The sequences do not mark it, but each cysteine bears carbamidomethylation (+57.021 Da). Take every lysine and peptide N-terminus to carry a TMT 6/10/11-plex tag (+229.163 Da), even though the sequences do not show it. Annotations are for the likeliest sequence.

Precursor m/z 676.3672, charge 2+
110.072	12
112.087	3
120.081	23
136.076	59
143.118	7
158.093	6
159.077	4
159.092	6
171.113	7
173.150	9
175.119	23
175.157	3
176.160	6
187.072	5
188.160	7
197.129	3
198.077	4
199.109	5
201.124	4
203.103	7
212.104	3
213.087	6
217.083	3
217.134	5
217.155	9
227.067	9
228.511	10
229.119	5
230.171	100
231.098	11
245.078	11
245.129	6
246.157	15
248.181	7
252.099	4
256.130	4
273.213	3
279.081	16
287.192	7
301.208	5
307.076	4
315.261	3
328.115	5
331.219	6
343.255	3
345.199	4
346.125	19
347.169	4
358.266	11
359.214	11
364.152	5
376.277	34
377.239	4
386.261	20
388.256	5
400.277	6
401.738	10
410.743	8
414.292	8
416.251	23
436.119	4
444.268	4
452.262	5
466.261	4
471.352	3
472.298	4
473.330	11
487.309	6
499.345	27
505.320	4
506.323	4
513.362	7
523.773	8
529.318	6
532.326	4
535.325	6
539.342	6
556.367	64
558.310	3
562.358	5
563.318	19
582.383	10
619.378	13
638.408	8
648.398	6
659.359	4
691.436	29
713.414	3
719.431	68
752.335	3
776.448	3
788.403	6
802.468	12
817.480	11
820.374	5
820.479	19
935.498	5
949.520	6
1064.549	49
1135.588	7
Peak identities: 136.076: imm. Y, 217.155: y2+, 230.171: cleaved tag, 287.192: b1+, 328.115: int(TED-H2O), 346.125: int(TED), 358.266: a2+, 386.261: b2+, 471.352: a3+, 499.345: b3+, 556.367: b4+, 691.436: a5+, 719.431: b5+, 802.468: b6-H2O+, 820.479: b6+, 949.520: b7+, 1064.549: b8+, 1135.588: b9+
What it could be: {"GVLGYTEDAVV": "99%"}
Chemical formula: C58[13C]4H99N12[15N]O20 | Precursor error: -2.6 ppm | Intensity explained: 47% | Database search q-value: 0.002 | Measured neutral mass: 1350.720 Da | Specificity: one end was not made by the enzyme | Order taken from the database: none

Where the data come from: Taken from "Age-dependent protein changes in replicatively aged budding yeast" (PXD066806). The sample was prepared from Saccharomyces cerevisiae. Enzyme used for proteolysis: trypsin. Acquired on Q Exactive.